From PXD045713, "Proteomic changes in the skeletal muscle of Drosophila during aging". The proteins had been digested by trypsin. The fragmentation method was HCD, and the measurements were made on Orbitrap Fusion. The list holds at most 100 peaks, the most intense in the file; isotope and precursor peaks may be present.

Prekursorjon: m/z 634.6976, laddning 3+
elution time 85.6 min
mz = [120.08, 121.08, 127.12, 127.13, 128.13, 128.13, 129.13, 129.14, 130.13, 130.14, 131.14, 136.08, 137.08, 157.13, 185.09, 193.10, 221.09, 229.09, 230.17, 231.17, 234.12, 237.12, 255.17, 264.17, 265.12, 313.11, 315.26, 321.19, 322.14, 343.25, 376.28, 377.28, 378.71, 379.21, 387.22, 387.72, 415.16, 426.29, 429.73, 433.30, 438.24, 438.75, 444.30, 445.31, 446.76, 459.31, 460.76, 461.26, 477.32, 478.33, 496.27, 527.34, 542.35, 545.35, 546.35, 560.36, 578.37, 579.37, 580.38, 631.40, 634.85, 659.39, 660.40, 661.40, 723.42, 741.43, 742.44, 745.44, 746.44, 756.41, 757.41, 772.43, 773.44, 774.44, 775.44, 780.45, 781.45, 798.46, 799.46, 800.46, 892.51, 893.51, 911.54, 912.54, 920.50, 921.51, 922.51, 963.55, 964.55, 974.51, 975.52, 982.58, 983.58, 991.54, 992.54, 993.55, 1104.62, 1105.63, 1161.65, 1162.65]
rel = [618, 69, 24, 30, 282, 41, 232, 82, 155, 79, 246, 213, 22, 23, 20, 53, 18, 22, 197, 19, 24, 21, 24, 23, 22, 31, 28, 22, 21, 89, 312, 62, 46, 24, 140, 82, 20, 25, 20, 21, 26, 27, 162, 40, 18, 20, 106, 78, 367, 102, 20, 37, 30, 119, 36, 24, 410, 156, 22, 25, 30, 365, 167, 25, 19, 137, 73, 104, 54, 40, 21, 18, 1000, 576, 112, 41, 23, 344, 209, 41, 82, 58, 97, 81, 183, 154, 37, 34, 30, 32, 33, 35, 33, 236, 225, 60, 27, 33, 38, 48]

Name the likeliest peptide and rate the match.
[TMT6plex]-LTTNNFALGYTTK[TMT6plex]
P(correct): 99%

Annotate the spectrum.
immonium F at 120.08, immonium F M+1 at 121.08, reporter ion at 127.12, reporter ion at 127.13, reporter ion at 128.13, reporter ion at 128.13, reporter ion at 129.13, reporter ion at 129.14, reporter ion at 130.13, reporter ion at 130.14, reporter ion at 131.14, immonium Y at 136.08, immonium Y M+1 at 137.08, int GY-CO at 193.10, int GY at 221.09, int NN at 229.09, cleaved tag at 230.17, cleaved tag M+1 at 231.17, int YT-CO at 237.12, int YT at 265.12, a1 at 315.26, int GYT at 322.14, b1 at 343.25, y1 at 376.28, y1 M+1 at 377.28, b2-H2O at 426.29, b2 at 444.30, b2 M+1 at 445.31, y2-H2O at 459.31, y2 at 477.32, y2 M+1 at 478.33, b3-H2O at 527.34, b3 at 545.35, b3 M+1 at 546.35, y3-H2O at 560.36, y3 at 578.37, y3 M+1 at 579.37, y3 M+2 at 580.38, a4 at 631.40, b4 at 659.39, b4 M+1 at 660.40, b4 M+2 at 661.40, y4-H2O at 723.42, y4 at 741.43, y4 M+1 at 742.44, a5 at 745.44, a5 M+1 at 746.44, b5-NH3 at 756.41, b5-NH3 M+1 at 757.41, b5 at 773.44, b5 M+1 at 774.44, b5 M+2 at 775.44, y5-H2O at 780.45, y5-H2O M+1 at 781.45, y5 at 798.46, y5 M+1 at 799.46, y5 M+2 at 800.46, a6 at 892.51, a6 M+1 at 893.51, y6 at 911.54, y6 M+1 at 912.54, b6 at 920.50, b6 M+1 at 921.51, b6 M+2 at 922.51, a7 at 963.55, a7 M+1 at 964.55, b7-NH3 at 974.51, b7-NH3 M+1 at 975.52, y7 at 982.58, y7 M+1 at 983.58, b7 at 991.54, b7 M+1 at 992.54, b7 M+2 at 993.55, b8 at 1104.62, b8 M+1 at 1105.63, b9 at 1161.65, b9 M+1 at 1162.65

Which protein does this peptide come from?
Voltage-dependent anion-selective channel (porin, Q94920), residues 163 to 175.